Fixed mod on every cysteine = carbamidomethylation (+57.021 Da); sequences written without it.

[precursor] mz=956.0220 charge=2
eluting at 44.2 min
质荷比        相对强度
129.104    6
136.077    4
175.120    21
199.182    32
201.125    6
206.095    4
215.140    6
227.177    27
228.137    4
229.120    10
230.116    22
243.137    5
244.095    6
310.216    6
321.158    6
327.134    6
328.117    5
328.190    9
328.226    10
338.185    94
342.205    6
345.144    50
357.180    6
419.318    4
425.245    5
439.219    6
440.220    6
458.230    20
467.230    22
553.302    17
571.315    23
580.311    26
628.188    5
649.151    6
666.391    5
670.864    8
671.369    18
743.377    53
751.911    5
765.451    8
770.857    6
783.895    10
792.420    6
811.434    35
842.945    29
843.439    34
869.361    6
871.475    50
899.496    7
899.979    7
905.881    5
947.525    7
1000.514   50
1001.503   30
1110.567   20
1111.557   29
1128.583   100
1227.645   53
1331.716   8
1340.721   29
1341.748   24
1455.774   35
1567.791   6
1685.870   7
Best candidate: LLTQDLVQEKYLEYR - 99%
PTMs: none
Molecular formula: C87H139N21O27
Theoretical neutral mass: 1910.0149 Da
Mass error: +7.6 ppm
Matched intensity: 80%
Bond coverage: 14 of 14
Protein: Melanoma-associated antigen 1 (MAGEA1, P43355)
Protein's organism: Homo sapiens
Measured neutral mass: 1910.029 Da
Order taken from the database: none
Fragment ions:
- 1128.583: y8
- 338.185: y2
- 743.377: y5
- 1227.645: y9
- 345.144: internal TQD
- 871.475: y6
- 1000.514: y7
- 1455.774: y11
- 199.182: a2
- 842.945: y13++
- 1111.557: y8-NH3
- 1340.721: y10
- 227.177: b2
- 580.311: y4
- 571.315: b5
- 467.230: y3
- 230.116: internal TQ
- 175.120: y1
- 1110.567: y8-H2O
- 458.230: internal LTQD
- 553.302: b5-H2O
- 783.895: y12-NH3++
- 229.120: internal DL
- 328.226: b3
- 328.190: internal DLV
- 765.451: b7-H2O
- 670.864: y10++
- 1331.716: b11
- 947.525: parent-NH3++
- 899.496: y14++
- 310.216: b3-H2O
- 215.140: internal LT
- 792.420: y12++
- 244.095: internal QD
- 321.158: y2-NH3
- 201.125: internal DL-CO
- 357.180: internal QDL
- 327.134: internal TQD-H2O
- 666.391: b6-H2O
- 243.137: internal LE
- 228.137: internal VQ
- 136.077: immonium Y

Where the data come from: In terms of species, the sample is from Homo sapiens. Digest: trypsin. Note that fragmentation was by HCD.